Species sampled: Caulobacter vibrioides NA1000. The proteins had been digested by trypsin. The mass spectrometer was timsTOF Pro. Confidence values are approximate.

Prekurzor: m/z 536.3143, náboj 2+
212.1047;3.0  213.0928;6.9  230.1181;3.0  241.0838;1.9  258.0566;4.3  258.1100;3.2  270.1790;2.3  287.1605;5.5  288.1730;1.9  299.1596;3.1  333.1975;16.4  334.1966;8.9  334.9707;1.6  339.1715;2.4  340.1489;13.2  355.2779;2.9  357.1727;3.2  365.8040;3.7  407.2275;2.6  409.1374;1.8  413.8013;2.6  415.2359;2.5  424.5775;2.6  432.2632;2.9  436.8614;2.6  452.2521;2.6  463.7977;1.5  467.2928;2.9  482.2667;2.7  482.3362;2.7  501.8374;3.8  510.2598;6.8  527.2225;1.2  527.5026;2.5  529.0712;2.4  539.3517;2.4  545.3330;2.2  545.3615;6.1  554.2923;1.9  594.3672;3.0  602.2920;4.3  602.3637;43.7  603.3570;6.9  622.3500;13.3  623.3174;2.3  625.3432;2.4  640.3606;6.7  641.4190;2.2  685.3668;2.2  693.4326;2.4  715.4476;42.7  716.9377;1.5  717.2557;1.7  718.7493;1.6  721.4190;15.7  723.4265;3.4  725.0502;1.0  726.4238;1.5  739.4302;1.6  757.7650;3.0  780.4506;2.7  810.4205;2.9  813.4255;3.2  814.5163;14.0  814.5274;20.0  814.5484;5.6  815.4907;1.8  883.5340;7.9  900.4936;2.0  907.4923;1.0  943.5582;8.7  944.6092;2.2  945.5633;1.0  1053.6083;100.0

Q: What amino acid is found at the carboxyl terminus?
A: Lysine, i.e. K.

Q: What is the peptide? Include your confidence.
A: QEVLGLVWK
Estimated confidence: 0.99

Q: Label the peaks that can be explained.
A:
- 333.1975: y2
- 432.2632: y3
- 602.3637: y5
- 715.4476: y6
- 814.5163: y7
- 943.5582: y8
- 258.1100: b2
- 357.1727: b3
- 640.3606: b6
- 739.4302: b7
- 415.2359: y3-NH3
- 241.0838: b2-NH3
- 339.1715: b3-H2O
- 340.1489: b3-NH3
- 452.2521: b4-H2O
- 510.2598: b5-NH3
- 622.3500: b6-H2O
- 721.4190: b7-H2O
- 907.4923: b8-H2O
- 230.1181: a2
- 270.1790: internal-VLG

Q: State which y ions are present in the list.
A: y2, y3, y5, y6, y7 and y8.

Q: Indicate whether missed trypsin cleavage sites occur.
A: Zero missed sites.

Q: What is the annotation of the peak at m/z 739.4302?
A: For m/z 739.4302, the assignment is b7: the first 7 residues (QEVLGLV), charge 1+.

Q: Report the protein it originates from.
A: Nucleoside permease nupC (CCNA_02171, A0A0H3C8D8), residues 392 to 400.